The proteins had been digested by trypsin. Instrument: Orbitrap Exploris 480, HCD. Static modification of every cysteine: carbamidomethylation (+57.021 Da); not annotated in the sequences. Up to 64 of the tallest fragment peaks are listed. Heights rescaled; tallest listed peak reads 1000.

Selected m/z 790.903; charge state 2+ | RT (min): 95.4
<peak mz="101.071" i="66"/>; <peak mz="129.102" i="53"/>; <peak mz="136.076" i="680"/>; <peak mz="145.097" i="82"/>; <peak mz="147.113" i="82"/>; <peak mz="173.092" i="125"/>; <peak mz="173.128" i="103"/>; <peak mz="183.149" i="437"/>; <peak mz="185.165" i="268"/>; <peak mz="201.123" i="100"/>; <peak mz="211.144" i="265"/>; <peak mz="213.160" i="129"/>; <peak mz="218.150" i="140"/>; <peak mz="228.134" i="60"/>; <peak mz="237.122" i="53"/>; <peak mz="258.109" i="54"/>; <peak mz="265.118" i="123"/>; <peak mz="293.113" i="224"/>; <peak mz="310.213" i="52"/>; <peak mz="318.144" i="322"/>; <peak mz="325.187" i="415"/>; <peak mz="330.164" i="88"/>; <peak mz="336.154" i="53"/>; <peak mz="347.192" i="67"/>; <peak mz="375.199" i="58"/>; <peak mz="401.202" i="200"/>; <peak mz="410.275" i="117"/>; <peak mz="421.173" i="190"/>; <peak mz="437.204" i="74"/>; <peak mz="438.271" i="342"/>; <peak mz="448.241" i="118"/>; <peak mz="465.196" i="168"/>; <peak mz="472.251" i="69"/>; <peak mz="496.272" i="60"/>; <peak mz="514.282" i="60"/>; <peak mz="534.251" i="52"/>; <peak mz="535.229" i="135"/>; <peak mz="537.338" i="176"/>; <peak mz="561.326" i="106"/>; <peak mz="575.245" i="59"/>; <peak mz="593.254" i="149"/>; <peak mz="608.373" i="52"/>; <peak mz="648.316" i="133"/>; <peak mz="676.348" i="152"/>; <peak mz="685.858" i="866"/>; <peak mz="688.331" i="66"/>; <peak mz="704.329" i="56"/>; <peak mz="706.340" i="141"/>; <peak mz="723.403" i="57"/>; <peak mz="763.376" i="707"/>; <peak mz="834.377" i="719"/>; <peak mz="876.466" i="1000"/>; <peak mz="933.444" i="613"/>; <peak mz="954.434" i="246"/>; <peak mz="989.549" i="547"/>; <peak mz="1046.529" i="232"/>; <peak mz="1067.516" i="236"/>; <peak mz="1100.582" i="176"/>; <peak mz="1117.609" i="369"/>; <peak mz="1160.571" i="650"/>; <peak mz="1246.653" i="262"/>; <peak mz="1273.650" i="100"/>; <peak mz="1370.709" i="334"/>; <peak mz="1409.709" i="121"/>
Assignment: SIEAIIYSMTPAER
Estimated confidence: fairly confident, 90%
Also possible: n/a
Modified residues: none
Formula: C69H113N17O23S
Calculated mass: 1579.7916 Da
Matched intensity: 14%
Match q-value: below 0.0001
Measured neutral mass: 1579.791 Da
Annotated peaks:
<peak mz="101.071" i="66"/> "none"; <peak mz="129.102" i="53"/> "none"; <peak mz="136.076" i="680"/> "Y immonium"; <peak mz="145.097" i="82"/> "none"; <peak mz="147.113" i="82"/> "none"; <peak mz="173.092" i="125"/> "none"; <peak mz="173.128" i="103"/> "a(2)"; <peak mz="183.149" i="437"/> "none"; <peak mz="185.165" i="268"/> "none"; <peak mz="201.123" i="100"/> "b(2)"; <peak mz="211.144" i="265"/> "none"; <peak mz="213.160" i="129"/> "none"; <peak mz="218.150" i="140"/> "none"; <peak mz="228.134" i="60"/> "none"; <peak mz="237.122" i="53"/> "none"; <peak mz="258.109" i="54"/> "none"; <peak mz="265.118" i="123"/> "none"; <peak mz="293.113" i="224"/> "none"; <peak mz="310.213" i="52"/> "none"; <peak mz="318.144" i="322"/> "none"; <peak mz="325.187" i="415"/> "none"; <peak mz="330.164" i="88"/> "b(3)"; <peak mz="336.154" i="53"/> "none"; <peak mz="347.192" i="67"/> "none"; <peak mz="375.199" i="58"/> "y(3)"; <peak mz="401.202" i="200"/> "b(4)"; <peak mz="410.275" i="117"/> "none"; <peak mz="421.173" i="190"/> "none"; <peak mz="437.204" i="74"/> "none"; <peak mz="438.271" i="342"/> "none"; <peak mz="448.241" i="118"/> "none"; <peak mz="465.196" i="168"/> "none"; <peak mz="472.251" i="69"/> "y(4)"; <peak mz="496.272" i="60"/> "b(5)-H2O"; <peak mz="514.282" i="60"/> "b(5)"; <peak mz="534.251" i="52"/> "none"; <peak mz="535.229" i="135"/> "none"; <peak mz="537.338" i="176"/> "none"; <peak mz="561.326" i="106"/> "none"; <peak mz="575.245" i="59"/> "none"; <peak mz="593.254" i="149"/> "none"; <peak mz="608.373" i="52"/> "none"; <peak mz="648.316" i="133"/> "none"; <peak mz="676.348" i="152"/> "none"; <peak mz="685.858" i="866"/> "none"; <peak mz="688.331" i="66"/> "none"; <peak mz="704.329" i="56"/> "y(6)"; <peak mz="706.340" i="141"/> "none"; <peak mz="723.403" i="57"/> "none"; <peak mz="763.376" i="707"/> "none"; <peak mz="834.377" i="719"/> "none"; <peak mz="876.466" i="1000"/> "none"; <peak mz="933.444" i="613"/> "none"; <peak mz="954.434" i="246"/> "y(8)"; <peak mz="989.549" i="547"/> "none"; <peak mz="1046.529" i="232"/> "none"; <peak mz="1067.516" i="236"/> "y(9)"; <peak mz="1100.582" i="176"/> "none"; <peak mz="1117.609" i="369"/> "none"; <peak mz="1160.571" i="650"/> "none"; <peak mz="1246.653" i="262"/> "none"; <peak mz="1273.650" i="100"/> "none"; <peak mz="1370.709" i="334"/> "none"; <peak mz="1409.709" i="121"/> "none"